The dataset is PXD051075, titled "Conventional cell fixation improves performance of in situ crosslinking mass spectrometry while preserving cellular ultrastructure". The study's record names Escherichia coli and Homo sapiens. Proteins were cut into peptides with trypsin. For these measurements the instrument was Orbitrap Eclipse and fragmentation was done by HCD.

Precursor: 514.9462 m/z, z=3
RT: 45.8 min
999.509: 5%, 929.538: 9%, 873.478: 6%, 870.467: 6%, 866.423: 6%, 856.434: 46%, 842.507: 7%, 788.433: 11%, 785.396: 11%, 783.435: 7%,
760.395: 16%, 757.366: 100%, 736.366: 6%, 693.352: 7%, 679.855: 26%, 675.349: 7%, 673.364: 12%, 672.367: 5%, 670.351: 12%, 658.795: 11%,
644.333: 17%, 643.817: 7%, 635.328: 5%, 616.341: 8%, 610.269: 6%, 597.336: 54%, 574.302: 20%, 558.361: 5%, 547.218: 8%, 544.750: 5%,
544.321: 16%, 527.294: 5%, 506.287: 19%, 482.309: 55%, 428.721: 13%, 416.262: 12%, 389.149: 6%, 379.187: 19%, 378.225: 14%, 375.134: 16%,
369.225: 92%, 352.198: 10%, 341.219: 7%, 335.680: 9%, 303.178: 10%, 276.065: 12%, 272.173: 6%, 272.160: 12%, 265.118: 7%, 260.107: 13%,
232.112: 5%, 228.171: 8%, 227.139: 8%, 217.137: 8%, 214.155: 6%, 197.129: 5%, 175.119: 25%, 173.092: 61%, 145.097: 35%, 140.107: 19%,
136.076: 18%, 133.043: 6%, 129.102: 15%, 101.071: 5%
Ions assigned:
175.119,y1 +R
303.178,y2 +Q
416.262,y3 +I
544.321,y4 +Q
673.364,y5 +E
760.395,y6 +S
873.478,y7 +L
644.333,y10(2+) +ERE
679.855,y11(2+) +A
670.351,b5
335.680,b5(2+)
783.435,b6 +L
870.467,b7 +S
999.509,b8 +E
527.294,y4-NH3
635.328,y10-H2O(2+)
228.171,a2
101.071,imm. Q
Best candidate: K(+56.03)AERELSEQIQR
Confidence: moderate
Lower-ranked matches: (+56.03)-KAERELSEQIQR - very weak
Too few site-determining ions to place the modification firmly.
Source protein: Ezrin (EZR, P15311) | Position in protein: 360-371 | Organism: Homo sapiens